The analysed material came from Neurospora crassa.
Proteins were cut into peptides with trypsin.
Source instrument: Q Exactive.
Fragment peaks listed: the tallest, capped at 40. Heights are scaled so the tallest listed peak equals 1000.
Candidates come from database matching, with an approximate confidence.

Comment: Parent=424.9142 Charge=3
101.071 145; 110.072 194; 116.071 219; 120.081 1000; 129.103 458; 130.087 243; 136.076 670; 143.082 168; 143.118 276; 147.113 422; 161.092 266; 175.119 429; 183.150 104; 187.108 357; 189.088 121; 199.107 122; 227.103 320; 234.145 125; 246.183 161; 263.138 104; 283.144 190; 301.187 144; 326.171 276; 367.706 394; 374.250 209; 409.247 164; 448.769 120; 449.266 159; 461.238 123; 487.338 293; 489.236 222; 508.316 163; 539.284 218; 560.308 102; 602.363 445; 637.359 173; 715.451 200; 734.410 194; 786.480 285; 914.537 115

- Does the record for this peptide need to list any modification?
  No modifications to list.

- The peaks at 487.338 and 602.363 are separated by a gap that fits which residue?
  Here the gap is 115.025, a match for aspartate (D) with its residue mass of 115.027.

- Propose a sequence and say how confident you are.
  TSGIQAIDIAKR, probability 99%

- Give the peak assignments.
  [(101.071, "immonium Q"), (161.092, "a2+"), (175.119, "y1+"), (189.088, "b2+"), (374.250, "y3+"), (448.769, "y8-H2O++"), (449.266, "y8-NH3++"), (487.338, "y4+"), (602.363, "y5+"), (715.451, "y6+"), (786.480, "y7+"), (914.537, "y8+")]

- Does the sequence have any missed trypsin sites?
  1 in total, after K11.

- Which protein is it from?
  Glycine cleavage system P protein (NCU02475, Q7SG89), residues 949 to 960.

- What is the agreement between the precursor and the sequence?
  The calculated m/z comes out at 424.9139, for an error of +0.8 ppm.